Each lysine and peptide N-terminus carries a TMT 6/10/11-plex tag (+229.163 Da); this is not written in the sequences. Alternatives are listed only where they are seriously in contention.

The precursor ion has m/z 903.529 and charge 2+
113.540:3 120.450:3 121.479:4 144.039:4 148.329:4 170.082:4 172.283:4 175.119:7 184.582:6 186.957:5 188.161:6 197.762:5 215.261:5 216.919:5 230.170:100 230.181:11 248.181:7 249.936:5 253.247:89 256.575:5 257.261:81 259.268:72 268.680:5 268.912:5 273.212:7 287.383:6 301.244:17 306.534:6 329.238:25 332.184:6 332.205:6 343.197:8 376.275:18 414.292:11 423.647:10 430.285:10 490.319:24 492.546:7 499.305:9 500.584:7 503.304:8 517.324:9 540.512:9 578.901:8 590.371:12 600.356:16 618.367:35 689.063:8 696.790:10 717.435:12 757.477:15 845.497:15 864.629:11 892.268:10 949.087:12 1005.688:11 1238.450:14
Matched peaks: 376.275 [y_1 +K], 490.319 [y_2 +N], 757.477 [y_5 +GPI], 329.238 [b_1 +V], 430.285 [b_2 +T], 517.324 [b_3 +S], 618.367 [b_4 +T], 717.435 [b_5 +V], 845.497 [b_6 +Q], 499.305 [b_3-H2O], 600.356 [b_4-H2O], 301.244 [a_1], 590.371 [a_4], 230.170 [intact tag]
Best hit: VTSTVQGFGPINK
Reliability: 99%
Mods: only the fixed ones
Elemental formula: C76[13C]8H138N18[15N]2O23
Theoretical neutral mass: 1805.0453 Da
Intensity explained: 38%
Bonds covered: 9 of 12
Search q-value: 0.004
Source protein: Oil body-associated protein 1A (KIW84_052913, A0A9D4WRN6)
Residues: 25-37
Measured neutral mass: 1805.043 Da
Order taken from the database: G7-F8, G9-I11

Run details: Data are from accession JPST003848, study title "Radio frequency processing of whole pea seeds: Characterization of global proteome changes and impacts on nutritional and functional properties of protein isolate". The sample originates from Lathyrus oleraceus subsp. oleraceus. Recorded for this sample: material: seed protein isolate. The digesting enzyme was trypsin. Acquired on Q Exactive.